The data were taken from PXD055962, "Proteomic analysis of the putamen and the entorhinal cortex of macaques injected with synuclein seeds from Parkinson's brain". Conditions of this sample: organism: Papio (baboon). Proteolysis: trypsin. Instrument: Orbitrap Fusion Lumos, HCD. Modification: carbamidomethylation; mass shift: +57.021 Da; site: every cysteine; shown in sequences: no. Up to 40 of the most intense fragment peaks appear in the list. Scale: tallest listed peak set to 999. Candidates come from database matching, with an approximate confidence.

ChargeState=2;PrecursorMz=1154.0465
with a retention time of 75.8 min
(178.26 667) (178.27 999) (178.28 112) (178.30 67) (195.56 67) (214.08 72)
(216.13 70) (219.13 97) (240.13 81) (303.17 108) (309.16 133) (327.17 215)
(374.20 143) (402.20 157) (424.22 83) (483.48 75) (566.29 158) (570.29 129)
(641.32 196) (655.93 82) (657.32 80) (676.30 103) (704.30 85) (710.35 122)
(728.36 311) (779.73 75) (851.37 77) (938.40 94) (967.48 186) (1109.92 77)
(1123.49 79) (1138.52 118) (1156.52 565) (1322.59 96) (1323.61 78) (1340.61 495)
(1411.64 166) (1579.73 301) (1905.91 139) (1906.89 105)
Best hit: SSGVAPAASPAAPSPGSSGGGGFFSSL [0.90]
Elemental formula: C100H151N27O36 | Monoisotopic mass: 2306.0815 Da | Mass error: -1.3 ppm | Explained intensity: 53% | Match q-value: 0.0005 | Order not shown by the fragments: S1-A5, P6-A7, P10-A11, P13-S14, P15-G21, G22-S25, S26-L27
Annotation: 219.13 is y2; 657.32 is y6; 1156.52 is y13; 1340.61 is y15; 1411.64 is y16; 1579.73 is y18; 1905.91 is y22; 402.20 is b5; 570.29 is b7; 641.32 is b8; 728.36 is b9; 967.48 is b12; 1138.52 is y13-H2O; 1322.59 is y15-H2O; 214.08 is b3-H2O; 710.35 is b9-H2O; 374.20 is a5; 240.13 is internal APA; 327.17 is internal PAAS; 424.22 is internal PAASP